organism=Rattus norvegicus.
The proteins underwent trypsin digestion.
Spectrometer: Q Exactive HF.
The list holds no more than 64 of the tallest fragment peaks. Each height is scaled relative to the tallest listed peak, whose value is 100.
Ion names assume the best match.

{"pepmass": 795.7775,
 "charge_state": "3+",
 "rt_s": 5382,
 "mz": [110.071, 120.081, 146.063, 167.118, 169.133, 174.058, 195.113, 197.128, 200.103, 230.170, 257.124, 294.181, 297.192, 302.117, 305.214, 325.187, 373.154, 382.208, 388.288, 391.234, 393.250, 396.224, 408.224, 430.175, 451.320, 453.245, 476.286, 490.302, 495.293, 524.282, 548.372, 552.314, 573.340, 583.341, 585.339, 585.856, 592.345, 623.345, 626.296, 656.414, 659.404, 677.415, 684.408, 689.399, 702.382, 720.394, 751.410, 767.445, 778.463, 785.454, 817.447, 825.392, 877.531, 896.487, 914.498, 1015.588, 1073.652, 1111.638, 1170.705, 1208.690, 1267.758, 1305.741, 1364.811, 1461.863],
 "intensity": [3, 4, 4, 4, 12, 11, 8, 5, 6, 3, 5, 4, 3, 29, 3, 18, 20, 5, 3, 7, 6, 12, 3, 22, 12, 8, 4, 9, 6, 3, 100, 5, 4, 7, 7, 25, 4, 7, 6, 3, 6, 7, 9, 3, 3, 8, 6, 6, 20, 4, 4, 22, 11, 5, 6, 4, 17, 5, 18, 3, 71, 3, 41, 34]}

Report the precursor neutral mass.
A neutral mass of 2384.311 Da follows from (m/z − 1.00728) × 3.

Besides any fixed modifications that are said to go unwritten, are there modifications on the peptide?
Yes. Modification(s): acetylation on the N-terminus and a TMTpro tag on K20.

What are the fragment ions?
146.063: a1, 167.118: int(PP-CO), 169.133: int(PV-CO), 174.058: b1, 195.113: int(PP), 197.128: int(PV), 200.103: int(QA), 257.124: int(QAG), 294.181: int(VPP), 302.117: b2, 305.214: whole tag, 325.187: int(PVQ), 373.154: b3, 382.208: int(GPVQ), 391.234: int(VPPP), 393.250: int(PPVV), 396.224: int(PVQA), 430.175: b4, 451.320: y1, 490.302: int(PPPVV), 495.293: int(PVQAV), 548.372: y2, 585.339: int(PPPPPV), 585.856: y8++, 592.345: int(PVQAVP), 626.296: b6, 659.404: y3-H2O, 677.415: y3, 778.463: y4, 825.392: b8, 877.531: y5, 1073.652: y7, 1170.705: y8, 1267.758: y9, 1364.811: y10, 1461.863: y11

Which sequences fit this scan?
(+42.01)-MQAGPVQAVPPPPPVVTEPK(+304.21)
Reliability: 0.99

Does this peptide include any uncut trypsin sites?
No.

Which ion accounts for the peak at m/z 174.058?
Peak at m/z 174.058, assigned b1: the first residue (M), charge 1+.

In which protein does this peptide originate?
Splicing factor 3A subunit 1 (Sf3a1, D3ZQM0), residues 1 to 20.

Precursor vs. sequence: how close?
Calculation gives m/z 795.7772, hence an error of +0.3 ppm.